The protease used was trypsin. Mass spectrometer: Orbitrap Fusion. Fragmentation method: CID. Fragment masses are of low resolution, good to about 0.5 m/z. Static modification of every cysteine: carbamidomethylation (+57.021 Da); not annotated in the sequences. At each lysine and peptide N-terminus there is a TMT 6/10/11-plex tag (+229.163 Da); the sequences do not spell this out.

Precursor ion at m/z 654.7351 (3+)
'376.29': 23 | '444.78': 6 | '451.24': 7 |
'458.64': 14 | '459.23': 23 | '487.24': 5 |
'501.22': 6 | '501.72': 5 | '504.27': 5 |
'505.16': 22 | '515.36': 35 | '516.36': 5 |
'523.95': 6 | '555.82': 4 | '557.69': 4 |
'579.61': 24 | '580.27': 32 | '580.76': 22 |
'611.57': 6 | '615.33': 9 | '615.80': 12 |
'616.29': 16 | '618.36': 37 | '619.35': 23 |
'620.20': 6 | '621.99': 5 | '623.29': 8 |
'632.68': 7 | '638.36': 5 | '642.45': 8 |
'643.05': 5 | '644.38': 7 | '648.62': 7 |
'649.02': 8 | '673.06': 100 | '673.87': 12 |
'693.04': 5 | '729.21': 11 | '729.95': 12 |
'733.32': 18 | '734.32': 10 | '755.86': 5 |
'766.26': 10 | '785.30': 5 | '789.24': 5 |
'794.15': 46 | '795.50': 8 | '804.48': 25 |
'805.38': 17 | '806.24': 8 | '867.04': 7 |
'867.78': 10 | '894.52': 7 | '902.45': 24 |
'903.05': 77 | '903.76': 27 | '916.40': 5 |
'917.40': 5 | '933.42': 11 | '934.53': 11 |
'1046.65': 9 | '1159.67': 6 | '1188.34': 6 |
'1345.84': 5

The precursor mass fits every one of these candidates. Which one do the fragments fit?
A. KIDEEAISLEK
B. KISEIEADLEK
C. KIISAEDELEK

B, KISEIEADLEK. b and y ions matched in the spectrum: 7 for A, 16 for B and 7 for C.

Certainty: almost certain, 99%
Assigned peaks:
ion	m/z
y1+	376.29
b4++ or y6-NH3++	459.23
y2-H2O+	487.24
y2+	505.16
b5++	515.36
y7++	523.95
b6++	580.27
b7++	615.80
y3+	618.36
y9-NH3++ or y9-H2O++	623.29
b8++	673.06
b9++	729.21
y4+	733.32
y4+ 13C	734.32
b10++	794.15
y5+	804.48
y6+	933.42
y7+	1046.65